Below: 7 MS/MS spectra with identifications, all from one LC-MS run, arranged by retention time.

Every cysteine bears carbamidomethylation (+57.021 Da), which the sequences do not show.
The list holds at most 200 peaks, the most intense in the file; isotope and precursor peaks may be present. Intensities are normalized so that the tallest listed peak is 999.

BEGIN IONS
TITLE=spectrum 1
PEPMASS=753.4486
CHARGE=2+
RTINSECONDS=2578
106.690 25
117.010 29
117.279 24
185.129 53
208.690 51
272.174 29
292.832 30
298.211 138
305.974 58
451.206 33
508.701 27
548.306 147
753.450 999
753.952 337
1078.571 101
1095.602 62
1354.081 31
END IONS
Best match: LAIIPGGGGTQRLPR [0.90]
PTMs: none
Chemical formula: C66H116N22O18
Share of listed intensity explained: 86%
Bonds covered: 4 of 14
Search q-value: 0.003
From protein: Methylglutaconyl-CoA hydratase, mitochondrial (AUH, Q13825)
Measured neutral mass: 1504.883 Da
Fragment matches:
mz,ion
185.129,b2
272.174,y2
298.211,b3
548.306,y11++
753.450,precursor++
753.952,precursor++ M+1
1078.571,y11-NH3
1095.602,y11

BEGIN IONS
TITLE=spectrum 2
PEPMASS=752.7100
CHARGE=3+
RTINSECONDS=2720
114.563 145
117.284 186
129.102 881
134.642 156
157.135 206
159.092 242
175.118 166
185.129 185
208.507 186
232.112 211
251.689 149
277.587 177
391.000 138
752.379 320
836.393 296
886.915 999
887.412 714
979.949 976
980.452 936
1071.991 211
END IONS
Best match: IAIWTTECENREAVTHIGR [0.90]
PTMs: only the fixed ones
Chemical formula: C96H154N30O31S
Share of listed intensity explained: 63%
Bonds covered: 5 of 18
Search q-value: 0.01
From protein: Eukaryotic translation initiation factor 4E (EIF4E, P06730)
Measured neutral mass: 2255.108 Da
Fragment matches:
mz,ion
157.135,a2
159.092,immonium W
175.118,y1
185.129,b2
836.393,y14++
886.915,y15++
887.412,y15++ M+1
979.949,y16++
980.452,y16++ M+1

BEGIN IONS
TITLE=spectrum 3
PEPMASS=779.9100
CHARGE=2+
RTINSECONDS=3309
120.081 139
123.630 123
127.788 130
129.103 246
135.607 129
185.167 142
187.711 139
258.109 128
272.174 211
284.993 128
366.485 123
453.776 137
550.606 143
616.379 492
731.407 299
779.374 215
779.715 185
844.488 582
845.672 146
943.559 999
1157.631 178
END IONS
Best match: GSEQDVVIDTGLGLR [0.90]
PTMs: none
Chemical formula: C65H111N19O25
Share of listed intensity explained: 50%
Bonds covered: 4 of 14
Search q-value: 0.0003
From protein: Acyl-coenzyme A thioesterase MBLAC2 (MBLAC2, Q68D91)
Measured neutral mass: 1557.805 Da
Fragment matches:
mz,ion
258.109,internal-EQ
616.379,y6
731.407,y7
844.488,y8
943.559,y9

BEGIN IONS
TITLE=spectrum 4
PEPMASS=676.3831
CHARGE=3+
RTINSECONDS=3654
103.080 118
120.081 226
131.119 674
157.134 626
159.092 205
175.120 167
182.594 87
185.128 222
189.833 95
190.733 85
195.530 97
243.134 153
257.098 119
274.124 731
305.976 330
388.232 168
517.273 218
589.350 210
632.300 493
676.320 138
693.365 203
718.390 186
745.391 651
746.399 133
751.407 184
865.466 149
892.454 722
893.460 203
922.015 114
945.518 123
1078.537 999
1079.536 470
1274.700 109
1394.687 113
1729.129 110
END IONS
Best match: ALLEVVQSGGKNIELAVMR [0.90]
PTMs: none
Chemical formula: C88H155N25O27S
Share of listed intensity explained: 24%
Bonds covered: 8 of 18
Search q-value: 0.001
From protein: Proteasome subunit alpha type-7 (PSMA7, O14818)
Measured neutral mass: 2026.127 Da
Fragment matches:
mz,ion
157.134,a2
175.120,y1
185.128,b2
589.350,y5
693.365,y13-NH3++
718.390,y6
751.407,y14++
865.466,y16++
922.015,y17++
945.518,y8
1274.700,y12
Looks chimeric with: LCWFLDEAAAR (2+), giving b2 274.124, y4 388.232, y5 517.273, y6 632.300, y8 892.454, y9 1078.537

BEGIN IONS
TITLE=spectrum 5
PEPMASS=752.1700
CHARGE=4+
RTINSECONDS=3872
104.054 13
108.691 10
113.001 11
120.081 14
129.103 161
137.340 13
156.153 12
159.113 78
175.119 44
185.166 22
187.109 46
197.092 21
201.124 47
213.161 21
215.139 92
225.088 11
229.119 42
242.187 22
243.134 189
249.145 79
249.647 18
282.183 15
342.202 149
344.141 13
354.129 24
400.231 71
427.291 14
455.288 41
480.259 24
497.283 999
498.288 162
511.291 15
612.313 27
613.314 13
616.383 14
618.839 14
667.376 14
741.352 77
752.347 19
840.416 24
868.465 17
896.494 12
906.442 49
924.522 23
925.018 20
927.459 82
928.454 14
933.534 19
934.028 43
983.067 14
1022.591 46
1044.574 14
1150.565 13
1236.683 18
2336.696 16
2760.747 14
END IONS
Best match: IEVIKPGDLGVDLTSKLSVISVEDPPQR selected as M+1 [0.90]
PTMs: none
Chemical formula: C133H226N34O44
Share of listed intensity explained: 83%
Bonds covered: 14 of 27
Measured neutral mass: 3004.651 Da (M+1 peak)
Fragment matches:
mz,ion
159.113,internal-SV-CO
175.119,y1
185.166,internal-VI-CO
187.109,internal-SV
201.124,internal-LS
213.161,internal-VI
215.139,a2
229.119,internal-EV
242.187,internal-IK
243.134,b2
249.145,y4++
249.647,y4++ M+1
342.202,b3
400.231,y3
427.291,a4
455.288,b4
480.259,y4-NH3
497.283,y4
498.288,y4 M+1
612.313,y5
613.314,y5 M+1
618.839,b12++
741.352,y6
840.416,y7
924.522,b18-H2O++
925.018,b18-H2O++ M+1
927.459,y8
933.534,b18++
934.028,b18++ M+1
983.067,b19++
1022.591,b10
1236.683,b12

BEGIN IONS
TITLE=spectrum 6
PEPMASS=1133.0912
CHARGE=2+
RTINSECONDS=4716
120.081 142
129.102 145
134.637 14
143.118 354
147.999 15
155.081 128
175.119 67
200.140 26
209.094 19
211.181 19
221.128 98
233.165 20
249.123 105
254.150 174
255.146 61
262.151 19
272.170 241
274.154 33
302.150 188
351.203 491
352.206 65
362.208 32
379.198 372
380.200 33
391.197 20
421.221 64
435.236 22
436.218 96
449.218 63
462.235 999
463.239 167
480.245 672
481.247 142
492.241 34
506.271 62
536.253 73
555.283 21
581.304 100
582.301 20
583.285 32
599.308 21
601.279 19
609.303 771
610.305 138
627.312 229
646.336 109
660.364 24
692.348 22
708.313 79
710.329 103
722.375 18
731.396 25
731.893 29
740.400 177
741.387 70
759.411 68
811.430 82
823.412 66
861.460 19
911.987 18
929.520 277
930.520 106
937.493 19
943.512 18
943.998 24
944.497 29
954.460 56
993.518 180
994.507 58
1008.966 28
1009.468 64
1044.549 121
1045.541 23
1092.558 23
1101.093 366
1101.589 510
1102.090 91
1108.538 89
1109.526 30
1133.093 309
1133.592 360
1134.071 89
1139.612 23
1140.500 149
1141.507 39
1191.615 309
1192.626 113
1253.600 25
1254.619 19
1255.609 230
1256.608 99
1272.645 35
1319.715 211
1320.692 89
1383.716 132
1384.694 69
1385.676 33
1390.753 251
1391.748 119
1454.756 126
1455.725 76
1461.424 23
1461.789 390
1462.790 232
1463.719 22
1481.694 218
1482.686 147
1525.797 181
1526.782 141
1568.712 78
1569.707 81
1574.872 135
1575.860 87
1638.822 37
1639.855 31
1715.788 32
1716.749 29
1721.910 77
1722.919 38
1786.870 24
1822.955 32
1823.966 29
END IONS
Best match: [-17.0265]-QPGITFIAAKFDGILGM[+15.9949]AYPR [0.99]
PTMs: cyclisation to pyroglutamate on the N-terminus and oxidation on M17
Chemical formula: C106H161N25O28S
Share of listed intensity explained: 74%
Bonds covered: 16 of 20
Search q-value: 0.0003
From protein: Cathepsin D (CTSD, P07339)
Measured neutral mass: 2264.168 Da
Fragment matches:
mz,ion
120.081,immonium F
155.081,internal-PG
175.119,y1
200.140,internal-AK
209.094,b2
221.128,internal-TF-CO
249.123,internal-TF
255.146,y2-NH3
272.170,y2
351.203,a4
352.206,a4 M+1
362.208,internal-ITF
379.198,b4
380.200,b4 M+1
391.197,internal-KFD
435.236,y3
462.235,b5-H2O
463.239,b5-H2O M+1
480.245,b5
481.247,b5 M+1
506.271,y4
609.303,b6-H2O
610.305,b6-H2O M+1
627.312,b6
646.336,y6-CH4SO
660.364,y12-CH4SO++
692.348,y12++
710.329,y6
722.375,b7-H2O
740.400,b7
759.411,y7-CH4SO
811.430,b8
823.412,y7
929.520,y9-CH4SO
930.520,y9-CH4SO M+1
943.998,y17++
944.497,y17++ M+1
993.518,y9
1044.549,y10-CH4SO
1101.093,precursor-CH4SO++
1101.589,precursor-CH4SO++ M+1
1102.090,precursor-CH4SO++ M+2
1108.538,y10
1133.093,precursor++
1133.592,precursor++ M+1
1139.612,b11-H2O
1191.615,y11-CH4SO
1192.626,y11-CH4SO M+1
1255.609,y11
1256.608,y11 M+1
1272.645,b12
1319.715,y12-CH4SO
1383.716,y12
1390.753,y13-CH4SO
1391.748,y13-CH4SO M+1
1454.756,y13
1461.789,y14-CH4SO
1462.790,y14-CH4SO M+1
1525.797,y14
1574.872,y15-CH4SO

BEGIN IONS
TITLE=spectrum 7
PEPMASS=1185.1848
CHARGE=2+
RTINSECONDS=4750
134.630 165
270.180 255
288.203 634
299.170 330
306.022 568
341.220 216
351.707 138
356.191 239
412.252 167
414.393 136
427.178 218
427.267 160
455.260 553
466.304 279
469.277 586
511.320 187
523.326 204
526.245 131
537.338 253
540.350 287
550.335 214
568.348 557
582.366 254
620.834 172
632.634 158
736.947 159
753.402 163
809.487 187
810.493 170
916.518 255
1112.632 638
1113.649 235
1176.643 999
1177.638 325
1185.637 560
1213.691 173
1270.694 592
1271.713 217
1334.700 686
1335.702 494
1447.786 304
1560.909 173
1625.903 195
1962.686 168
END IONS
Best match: GLVAGGIIGALLGTPVGGLLM[+15.9949]AFQK [0.90]
PTMs: oxidation on M21
Chemical formula: C109H185N27O29S
Share of listed intensity explained: 49%
Bonds covered: 9 of 24
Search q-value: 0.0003
From protein: Complex I assembly factor TIMMDC1, mitochondrial (TIMMDC1, Q9NPL8)
Measured neutral mass: 2368.355 Da
Fragment matches:
mz,ion
270.180,b3
299.170,internal-AGGI
341.220,b4
427.267,a6
455.260,b6
537.338,internal-PVGGLL
540.350,a7
550.335,b7-H2O
568.348,b7
753.402,y6
809.487,b10
810.493,b10 M+1
916.518,y9-CH4SO
1176.643,y11
1177.638,y11 M+1
1213.691,y12-CH4SO
1334.700,y13
1335.702,y13 M+1
1447.786,y14
1560.909,y15

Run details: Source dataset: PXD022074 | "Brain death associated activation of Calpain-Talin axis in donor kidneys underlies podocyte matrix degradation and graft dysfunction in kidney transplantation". Derived from Homo sapiens. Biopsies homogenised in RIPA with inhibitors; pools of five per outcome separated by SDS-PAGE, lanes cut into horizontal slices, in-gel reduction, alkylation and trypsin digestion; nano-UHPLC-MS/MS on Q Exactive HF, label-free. The proteins had been digested by trypsin. The data come from Q Exactive HF.